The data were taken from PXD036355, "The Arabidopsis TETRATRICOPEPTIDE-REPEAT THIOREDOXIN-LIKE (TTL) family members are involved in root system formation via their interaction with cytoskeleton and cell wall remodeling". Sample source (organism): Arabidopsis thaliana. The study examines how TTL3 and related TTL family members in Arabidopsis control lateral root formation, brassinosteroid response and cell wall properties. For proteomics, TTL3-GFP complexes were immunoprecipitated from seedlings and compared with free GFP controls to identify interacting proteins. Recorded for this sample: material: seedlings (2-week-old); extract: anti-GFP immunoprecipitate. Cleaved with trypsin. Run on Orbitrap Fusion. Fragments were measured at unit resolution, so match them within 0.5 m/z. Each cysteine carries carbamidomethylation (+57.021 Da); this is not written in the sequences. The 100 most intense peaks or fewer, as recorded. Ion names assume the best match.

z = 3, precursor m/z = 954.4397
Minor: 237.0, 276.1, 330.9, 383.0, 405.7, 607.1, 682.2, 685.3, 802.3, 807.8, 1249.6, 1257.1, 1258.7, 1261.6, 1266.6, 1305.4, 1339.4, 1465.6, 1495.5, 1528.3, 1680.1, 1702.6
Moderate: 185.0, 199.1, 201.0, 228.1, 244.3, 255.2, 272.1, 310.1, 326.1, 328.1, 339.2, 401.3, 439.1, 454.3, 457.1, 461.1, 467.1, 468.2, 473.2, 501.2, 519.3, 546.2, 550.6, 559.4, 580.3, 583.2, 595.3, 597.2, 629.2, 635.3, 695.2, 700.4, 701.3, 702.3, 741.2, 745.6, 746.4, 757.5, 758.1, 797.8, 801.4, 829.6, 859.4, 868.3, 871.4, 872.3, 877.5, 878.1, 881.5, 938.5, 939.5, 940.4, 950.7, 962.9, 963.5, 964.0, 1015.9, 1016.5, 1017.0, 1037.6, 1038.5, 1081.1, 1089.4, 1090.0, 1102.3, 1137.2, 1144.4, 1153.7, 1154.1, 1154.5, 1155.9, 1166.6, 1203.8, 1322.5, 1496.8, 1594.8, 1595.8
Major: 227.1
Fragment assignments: none
First choice: unknown
Observed mass: 2860.297 Da